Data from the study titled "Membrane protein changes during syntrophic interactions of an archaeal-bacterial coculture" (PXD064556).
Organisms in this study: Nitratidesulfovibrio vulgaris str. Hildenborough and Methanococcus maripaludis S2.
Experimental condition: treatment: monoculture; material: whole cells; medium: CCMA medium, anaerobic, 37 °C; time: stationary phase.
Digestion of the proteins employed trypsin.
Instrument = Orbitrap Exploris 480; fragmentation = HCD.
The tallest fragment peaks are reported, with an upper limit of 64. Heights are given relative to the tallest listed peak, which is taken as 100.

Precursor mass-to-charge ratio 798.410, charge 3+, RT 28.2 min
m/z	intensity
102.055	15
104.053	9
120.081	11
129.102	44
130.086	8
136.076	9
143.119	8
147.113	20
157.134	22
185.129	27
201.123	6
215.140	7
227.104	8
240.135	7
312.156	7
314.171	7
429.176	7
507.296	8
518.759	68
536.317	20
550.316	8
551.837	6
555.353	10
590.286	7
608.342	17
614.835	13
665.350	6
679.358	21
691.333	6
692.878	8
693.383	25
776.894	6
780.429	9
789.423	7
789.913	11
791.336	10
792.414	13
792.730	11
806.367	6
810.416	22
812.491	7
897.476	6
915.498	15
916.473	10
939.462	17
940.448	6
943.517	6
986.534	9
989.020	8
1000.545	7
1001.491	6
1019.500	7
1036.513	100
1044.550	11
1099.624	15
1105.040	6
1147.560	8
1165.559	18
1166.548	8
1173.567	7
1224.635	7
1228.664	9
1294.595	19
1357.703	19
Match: LAEKLKEMGVEEPEW(+15.99)TNFVK
Chance of being right: 99%
Could also be: none
Chemical formula: C108H169N25O34S; Share of listed intensity explained: 70%; Bond coverage: 14 of 19; Protein match: Small ribosomal subunit protein eS19 (rps19e, Q6M0W2); Neutral mass: 2392.208 Da
What each peak is:
- 1036.51: y8
- 518.76: y8^2
- 129.10: y1-H2O
- 185.13: b2
- 810.42: y6
- 157.13: a2
- 679.36: b12^2
- 147.11: y1
- 1294.60: y10
- 1357.70: b12
- 1165.56: y9
- 608.34: y5
- 939.46: y7
- 1099.62: b10
- 102.06: Imm-E
- 792.41: b14^2
- 614.84: b11^2
- 120.08: Imm-F
- 792.73: prec-NH3^3
- 791.34: internal-PEW(+15.99)TNF
- 555.35: b5
- 104.05: Imm-M
- 1228.66: b11
- 550.32: b10^2
- 1147.56: y9-H2O
- 507.30: y4
- 227.10: internal-EP
- 130.09: y1-NH3
- 1000.55: b9
- 314.17: b3
- 1019.50: y8-NH3
- 812.49: b7
- 429.18: internal-PEW(+15.99)
- 1105.04: y18^2
- 943.52: b8